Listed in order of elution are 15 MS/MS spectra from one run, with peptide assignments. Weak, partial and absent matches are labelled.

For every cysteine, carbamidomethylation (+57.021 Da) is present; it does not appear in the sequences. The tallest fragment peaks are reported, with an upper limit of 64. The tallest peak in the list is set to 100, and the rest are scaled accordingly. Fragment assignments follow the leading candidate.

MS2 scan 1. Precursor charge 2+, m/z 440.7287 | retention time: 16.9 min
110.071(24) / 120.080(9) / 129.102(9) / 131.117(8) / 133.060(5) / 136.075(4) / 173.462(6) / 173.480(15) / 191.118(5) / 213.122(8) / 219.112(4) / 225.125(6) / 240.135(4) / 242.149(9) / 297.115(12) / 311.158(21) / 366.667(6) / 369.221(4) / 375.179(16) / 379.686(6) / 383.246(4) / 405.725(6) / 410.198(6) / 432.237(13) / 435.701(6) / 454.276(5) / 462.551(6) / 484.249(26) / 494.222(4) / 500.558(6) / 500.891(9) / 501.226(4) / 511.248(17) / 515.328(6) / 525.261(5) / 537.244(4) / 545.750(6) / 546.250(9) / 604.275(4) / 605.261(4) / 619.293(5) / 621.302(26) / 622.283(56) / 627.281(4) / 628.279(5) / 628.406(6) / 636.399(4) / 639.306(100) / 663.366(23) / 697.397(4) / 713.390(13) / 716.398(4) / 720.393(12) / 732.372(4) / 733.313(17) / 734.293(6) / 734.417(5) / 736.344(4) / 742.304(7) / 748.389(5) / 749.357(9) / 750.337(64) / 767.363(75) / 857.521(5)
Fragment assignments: no assignments
Rank 1: not identified

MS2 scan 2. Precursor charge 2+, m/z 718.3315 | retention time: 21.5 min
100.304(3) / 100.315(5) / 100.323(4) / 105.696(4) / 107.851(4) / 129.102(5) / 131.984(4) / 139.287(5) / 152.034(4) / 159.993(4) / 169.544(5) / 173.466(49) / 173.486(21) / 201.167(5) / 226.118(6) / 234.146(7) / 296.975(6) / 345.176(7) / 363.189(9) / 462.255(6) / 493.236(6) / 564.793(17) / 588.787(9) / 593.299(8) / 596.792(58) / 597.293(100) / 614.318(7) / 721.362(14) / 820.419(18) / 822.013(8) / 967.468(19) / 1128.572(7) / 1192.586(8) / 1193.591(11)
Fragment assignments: 596.792 = y10++; 967.468 = y8; 820.419 = y7; 564.793 = y10-CH4SO++; 721.362 = y6; 1193.591 = y10 13C; 363.189 = y3; 1192.586 = y10; 593.299 = y5; 345.176 = y3-H2O; 1128.572 = y10-CH4SO; 234.146 = y2; 462.255 = y4; 129.102 = y1-H2O
Rank 1: ENPQM(+15.99)VQMVESK - secure, 99%

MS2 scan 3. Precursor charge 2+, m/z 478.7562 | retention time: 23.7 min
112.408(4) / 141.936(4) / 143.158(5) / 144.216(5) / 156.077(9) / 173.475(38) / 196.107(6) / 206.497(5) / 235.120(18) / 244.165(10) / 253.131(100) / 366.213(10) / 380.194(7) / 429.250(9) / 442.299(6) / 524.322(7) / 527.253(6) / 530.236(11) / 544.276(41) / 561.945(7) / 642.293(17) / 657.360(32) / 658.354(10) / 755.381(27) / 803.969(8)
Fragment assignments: 544.276 = y5; 657.360 = y6; 244.165 = y2; 429.250 = y4; 527.253 = y5-NH3
Rank 1: EGLIDNAPK - probable, 85%; alternatively other - outside chance, 15%

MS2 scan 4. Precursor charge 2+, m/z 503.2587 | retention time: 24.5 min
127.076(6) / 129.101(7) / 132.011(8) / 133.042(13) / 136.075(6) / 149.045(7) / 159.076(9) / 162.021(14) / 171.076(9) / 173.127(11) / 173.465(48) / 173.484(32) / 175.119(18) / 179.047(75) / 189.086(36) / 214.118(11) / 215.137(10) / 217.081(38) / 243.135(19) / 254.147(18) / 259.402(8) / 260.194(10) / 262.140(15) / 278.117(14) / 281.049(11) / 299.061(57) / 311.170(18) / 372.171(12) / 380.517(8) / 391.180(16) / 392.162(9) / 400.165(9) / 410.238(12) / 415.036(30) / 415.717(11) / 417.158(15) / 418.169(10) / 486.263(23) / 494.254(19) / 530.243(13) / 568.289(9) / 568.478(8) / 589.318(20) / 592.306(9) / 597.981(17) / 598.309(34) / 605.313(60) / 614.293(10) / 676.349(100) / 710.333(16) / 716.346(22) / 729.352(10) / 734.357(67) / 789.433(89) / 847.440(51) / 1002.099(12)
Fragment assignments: 734.357 = y6; 605.313 = y5; 847.440 = y7; 716.346 = y6-H2O; 494.254 = p-H2O++; 254.147 = b3-H2O; 391.180 = y3; 262.140 = y2; 159.076 = b2; 129.101 = y1-H2O
Rank 1: GTLETIEDK - probable, 85%; alternatively other - outside chance, 15%

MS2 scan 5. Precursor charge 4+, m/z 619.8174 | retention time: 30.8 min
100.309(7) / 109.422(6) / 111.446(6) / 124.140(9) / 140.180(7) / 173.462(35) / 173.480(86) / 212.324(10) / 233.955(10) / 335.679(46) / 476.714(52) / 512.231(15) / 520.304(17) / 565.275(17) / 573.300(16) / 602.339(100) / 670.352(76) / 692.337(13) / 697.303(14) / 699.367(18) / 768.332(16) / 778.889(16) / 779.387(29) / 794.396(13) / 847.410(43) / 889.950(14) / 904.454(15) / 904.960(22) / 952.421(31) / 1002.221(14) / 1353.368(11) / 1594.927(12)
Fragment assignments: 670.352 = y7; 335.679 = y7++; 847.410 = b15++; 779.387 = b14++ 13C; 565.275 = b15+++; 778.889 = b14++; 573.300 = y6; 794.396 = y15++
Rank 1: YFAHLGSINANRPDHLPPSQGGK - uncertain, 60%; alternatively other - uncertain, 40%

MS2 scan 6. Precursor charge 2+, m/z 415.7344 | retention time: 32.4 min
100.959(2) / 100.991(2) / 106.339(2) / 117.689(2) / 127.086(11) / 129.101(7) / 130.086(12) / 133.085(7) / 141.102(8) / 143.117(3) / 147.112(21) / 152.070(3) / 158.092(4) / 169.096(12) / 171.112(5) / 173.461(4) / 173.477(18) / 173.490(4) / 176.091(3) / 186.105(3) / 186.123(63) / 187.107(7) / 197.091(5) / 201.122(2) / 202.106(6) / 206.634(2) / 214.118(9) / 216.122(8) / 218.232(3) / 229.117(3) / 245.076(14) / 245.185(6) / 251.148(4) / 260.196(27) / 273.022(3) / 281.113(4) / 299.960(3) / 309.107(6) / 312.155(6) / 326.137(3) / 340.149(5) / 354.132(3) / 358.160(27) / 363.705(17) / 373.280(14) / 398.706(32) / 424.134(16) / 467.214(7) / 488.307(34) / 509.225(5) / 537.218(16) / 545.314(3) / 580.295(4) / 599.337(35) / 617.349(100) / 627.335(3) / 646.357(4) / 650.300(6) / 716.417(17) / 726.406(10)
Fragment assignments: 617.349 = y5; 186.123 = a2; 599.337 = y5-H2O; 488.307 = y4; 358.160 = EDI internal; 260.196 = y2; 147.112 = y1; 716.417 = y6; 245.076 = ED internal; 373.280 = y3; 130.086 = y1-NH3; 214.118 = b2; 129.101 = y1-H2O; 197.091 = b2-NH3; 340.149 = EDI-H2O internal; 326.137 = b3-NH3; 229.117 = VE internal; 201.122 = VE-CO internal
Rank 1: NVEDILK - secure, 98%

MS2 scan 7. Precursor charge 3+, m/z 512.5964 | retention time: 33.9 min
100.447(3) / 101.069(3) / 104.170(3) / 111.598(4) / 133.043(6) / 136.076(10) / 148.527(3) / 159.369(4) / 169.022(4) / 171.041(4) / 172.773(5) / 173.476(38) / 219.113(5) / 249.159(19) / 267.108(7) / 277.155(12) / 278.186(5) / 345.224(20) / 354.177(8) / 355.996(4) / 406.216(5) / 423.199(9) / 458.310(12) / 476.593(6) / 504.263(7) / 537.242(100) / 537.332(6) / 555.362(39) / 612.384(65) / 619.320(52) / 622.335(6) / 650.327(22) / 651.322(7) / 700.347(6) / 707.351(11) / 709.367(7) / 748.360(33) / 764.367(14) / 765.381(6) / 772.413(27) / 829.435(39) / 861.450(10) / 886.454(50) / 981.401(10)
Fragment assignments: 537.242 = b5; 612.384 = y6; 886.454 = y9; 555.362 = y5; 829.435 = y8; 772.413 = y7; 650.327 = b6; 345.224 = y3; 764.367 = b8; 458.310 = y4; 707.351 = b7; 423.199 = b4; 354.177 = b7++; 267.108 = b2; 622.335 = a6; 133.043 = imm. C(cam); 278.186 = y5++
Rank 1: HEGVNIGGCGPIGIR - secure, 99%

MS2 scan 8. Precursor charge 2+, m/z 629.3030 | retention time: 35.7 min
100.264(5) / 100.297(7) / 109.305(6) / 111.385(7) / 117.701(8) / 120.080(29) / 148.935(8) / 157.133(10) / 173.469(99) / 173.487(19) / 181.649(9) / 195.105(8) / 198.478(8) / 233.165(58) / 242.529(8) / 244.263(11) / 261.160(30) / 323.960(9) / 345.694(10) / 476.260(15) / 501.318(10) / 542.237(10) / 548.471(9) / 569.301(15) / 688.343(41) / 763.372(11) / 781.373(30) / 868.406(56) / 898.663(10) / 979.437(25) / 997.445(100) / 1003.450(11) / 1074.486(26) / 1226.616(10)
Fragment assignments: 997.445 = y9; 233.165 = a2; 868.406 = y8; 261.160 = b2; 781.373 = y7; 120.080 = imm. F; 979.437 = y9-H2O
Rank 1: FLESPDFSTSK - probable, 90%

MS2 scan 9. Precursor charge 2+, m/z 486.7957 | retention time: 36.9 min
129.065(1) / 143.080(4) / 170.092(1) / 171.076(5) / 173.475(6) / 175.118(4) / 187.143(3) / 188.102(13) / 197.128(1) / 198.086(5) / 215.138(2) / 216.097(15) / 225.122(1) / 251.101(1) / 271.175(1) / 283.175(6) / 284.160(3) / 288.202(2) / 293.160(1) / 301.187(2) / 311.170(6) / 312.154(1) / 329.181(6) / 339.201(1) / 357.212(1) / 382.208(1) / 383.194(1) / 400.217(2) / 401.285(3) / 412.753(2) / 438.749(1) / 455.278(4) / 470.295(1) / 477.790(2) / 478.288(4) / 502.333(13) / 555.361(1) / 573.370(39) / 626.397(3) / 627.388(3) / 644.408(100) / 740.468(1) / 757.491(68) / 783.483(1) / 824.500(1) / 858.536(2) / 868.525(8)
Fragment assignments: no assignments
Rank 1: none found

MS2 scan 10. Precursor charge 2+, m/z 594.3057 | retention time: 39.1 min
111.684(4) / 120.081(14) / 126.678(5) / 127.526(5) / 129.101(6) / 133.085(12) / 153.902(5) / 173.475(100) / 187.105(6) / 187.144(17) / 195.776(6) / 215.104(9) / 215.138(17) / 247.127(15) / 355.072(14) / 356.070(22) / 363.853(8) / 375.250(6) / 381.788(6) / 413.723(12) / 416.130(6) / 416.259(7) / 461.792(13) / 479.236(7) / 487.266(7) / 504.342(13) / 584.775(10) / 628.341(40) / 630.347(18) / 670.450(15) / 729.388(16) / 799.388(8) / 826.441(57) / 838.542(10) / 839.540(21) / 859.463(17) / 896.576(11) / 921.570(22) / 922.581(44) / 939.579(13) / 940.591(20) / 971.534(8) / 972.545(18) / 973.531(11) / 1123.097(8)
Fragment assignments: 826.441 = y7; 628.341 = y5; 729.388 = y6; 120.081 = imm. F; 413.723 = y7++; 215.104 = b2; 416.259 = y3; 487.266 = y8++; 187.105 = a2
Rank 1: VDFPTPDQIR - probable, 90%

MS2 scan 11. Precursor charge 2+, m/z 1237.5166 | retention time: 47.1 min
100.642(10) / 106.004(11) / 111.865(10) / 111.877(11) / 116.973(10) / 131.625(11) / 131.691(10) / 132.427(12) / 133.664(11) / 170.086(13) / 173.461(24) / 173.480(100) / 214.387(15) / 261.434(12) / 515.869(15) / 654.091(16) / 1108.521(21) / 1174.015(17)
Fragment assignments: no assignments
Rank 1: no confident match

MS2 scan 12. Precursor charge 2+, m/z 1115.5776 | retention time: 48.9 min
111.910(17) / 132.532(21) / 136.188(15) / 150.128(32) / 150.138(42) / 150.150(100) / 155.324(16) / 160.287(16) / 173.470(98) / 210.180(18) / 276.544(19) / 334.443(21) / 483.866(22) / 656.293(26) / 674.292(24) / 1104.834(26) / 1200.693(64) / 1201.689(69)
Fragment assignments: no assignments
Rank 1: none found

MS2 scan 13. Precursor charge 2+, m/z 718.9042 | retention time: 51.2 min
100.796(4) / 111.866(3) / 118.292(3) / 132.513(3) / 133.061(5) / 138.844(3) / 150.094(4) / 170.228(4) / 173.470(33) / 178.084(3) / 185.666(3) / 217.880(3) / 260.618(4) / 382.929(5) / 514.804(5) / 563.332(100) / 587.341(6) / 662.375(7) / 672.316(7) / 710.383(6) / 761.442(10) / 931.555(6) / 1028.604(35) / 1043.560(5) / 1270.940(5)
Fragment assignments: 563.332 = y11++; 1028.604 = y10; 761.442 = y7; 662.375 = y6; 931.555 = y9; 514.804 = y10++
Rank 1: (-17.03)-QSLPPGLVVTEVSK - probable, 90%

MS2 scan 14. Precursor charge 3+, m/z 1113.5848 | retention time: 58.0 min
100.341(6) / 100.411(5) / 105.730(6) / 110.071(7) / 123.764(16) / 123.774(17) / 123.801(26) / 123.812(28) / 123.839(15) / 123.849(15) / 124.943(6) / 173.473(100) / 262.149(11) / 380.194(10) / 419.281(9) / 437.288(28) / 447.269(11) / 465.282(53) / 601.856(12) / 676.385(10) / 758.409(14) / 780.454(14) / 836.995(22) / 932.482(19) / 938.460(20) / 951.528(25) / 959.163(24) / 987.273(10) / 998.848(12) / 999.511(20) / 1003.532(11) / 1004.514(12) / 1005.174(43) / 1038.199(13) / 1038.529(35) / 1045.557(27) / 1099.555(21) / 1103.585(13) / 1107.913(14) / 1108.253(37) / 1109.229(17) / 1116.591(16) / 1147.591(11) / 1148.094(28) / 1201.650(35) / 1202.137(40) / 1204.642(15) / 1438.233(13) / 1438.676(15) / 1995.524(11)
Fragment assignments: 1108.253 = p-NH3+++ 13C; 1148.094 = y20++ 13C; 1045.557 = b9; 1204.642 = y21++; 1107.913 = p-NH3+++; 780.454 = y6; 447.269 = y7++; 1147.591 = y20++
Rank 1: GVIRFCVVNNDNNPESFVILTGLKNIFMK - uncertain, 55%; alternatively other - uncertain, 45%

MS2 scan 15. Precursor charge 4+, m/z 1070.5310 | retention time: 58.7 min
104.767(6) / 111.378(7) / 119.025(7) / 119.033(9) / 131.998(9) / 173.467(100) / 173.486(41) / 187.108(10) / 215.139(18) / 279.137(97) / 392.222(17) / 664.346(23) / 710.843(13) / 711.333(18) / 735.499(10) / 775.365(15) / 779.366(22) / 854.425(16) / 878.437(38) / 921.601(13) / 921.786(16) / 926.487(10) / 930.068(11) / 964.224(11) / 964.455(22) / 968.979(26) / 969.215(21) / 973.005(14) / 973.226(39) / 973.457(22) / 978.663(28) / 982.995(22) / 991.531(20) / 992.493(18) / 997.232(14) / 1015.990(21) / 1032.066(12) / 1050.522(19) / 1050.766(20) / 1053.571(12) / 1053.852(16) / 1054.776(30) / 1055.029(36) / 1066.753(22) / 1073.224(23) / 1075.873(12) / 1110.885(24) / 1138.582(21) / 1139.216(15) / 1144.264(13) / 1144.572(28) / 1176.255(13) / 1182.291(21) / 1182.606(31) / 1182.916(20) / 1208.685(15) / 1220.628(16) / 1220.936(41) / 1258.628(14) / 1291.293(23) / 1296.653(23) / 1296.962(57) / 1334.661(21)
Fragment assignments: no assignments
Rank 1: no confident match

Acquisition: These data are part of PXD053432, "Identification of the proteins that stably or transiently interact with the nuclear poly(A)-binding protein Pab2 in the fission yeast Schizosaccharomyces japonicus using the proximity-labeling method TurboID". The biological source of the sample is Schizosaccharomyces japonicus. The sample: material: vegetative cells; genotype: Pab2-TurboID fusion; treatment: bait: Pab2-TurboID proximity labeling; extract: streptavidin enrichment of biotinylated proteins. Digestion: trypsin. How were the spectra acquired? On Orbitrap Fusion, using HCD.